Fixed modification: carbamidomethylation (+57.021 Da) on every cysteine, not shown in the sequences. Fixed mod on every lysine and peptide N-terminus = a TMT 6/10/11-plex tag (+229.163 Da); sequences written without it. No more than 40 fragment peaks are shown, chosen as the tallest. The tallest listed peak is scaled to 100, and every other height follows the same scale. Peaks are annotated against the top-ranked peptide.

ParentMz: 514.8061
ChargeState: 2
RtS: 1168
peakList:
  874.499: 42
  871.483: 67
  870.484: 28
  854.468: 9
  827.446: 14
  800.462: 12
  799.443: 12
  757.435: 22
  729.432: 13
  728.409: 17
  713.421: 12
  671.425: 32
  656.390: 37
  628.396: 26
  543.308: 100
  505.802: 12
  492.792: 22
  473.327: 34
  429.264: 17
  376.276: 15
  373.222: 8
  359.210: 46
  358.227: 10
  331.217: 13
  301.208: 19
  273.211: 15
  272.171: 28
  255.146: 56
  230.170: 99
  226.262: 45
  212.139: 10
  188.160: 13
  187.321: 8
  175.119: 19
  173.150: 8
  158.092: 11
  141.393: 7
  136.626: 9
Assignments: y1 (175.119), y2 (272.171), y3 (373.222), y7 (728.409), b1 (301.208), b2 (358.227), b3 (429.264), b4 (543.308), b5 (656.390), b6 (757.435), y1-NH3 (158.092), y2-NH3 (255.146), a1 (273.211), a5 (628.396), precursor-H2O++ (505.802), whole tag (230.170)
Possible sequences: {"AGANITPR": "almost certain"}
Formula: C41[13C]4H78N13[15N]O13; Calculated monoisotopic mass: 1027.5977 Da; Mass error: -0.1 ppm; Backbone bonds with an ion: 7 of 7; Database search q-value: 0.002; Organism: Homo sapiens; Measured neutral mass: 1027.598 Da

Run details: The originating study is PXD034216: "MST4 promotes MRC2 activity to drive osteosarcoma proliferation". Biological source: Homo sapiens. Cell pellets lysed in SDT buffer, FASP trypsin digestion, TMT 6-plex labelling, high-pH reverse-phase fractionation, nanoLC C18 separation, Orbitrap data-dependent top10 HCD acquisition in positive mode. Sample conditions: strain: SaOS-2; material: osteosarcoma cells; tmt mix: MST4 overexpression and empty vector control, three replicates each. The protein sample was treated with trypsin for digestion. Mass spectrometer Orbitrap Fusion, fragmentation HCD.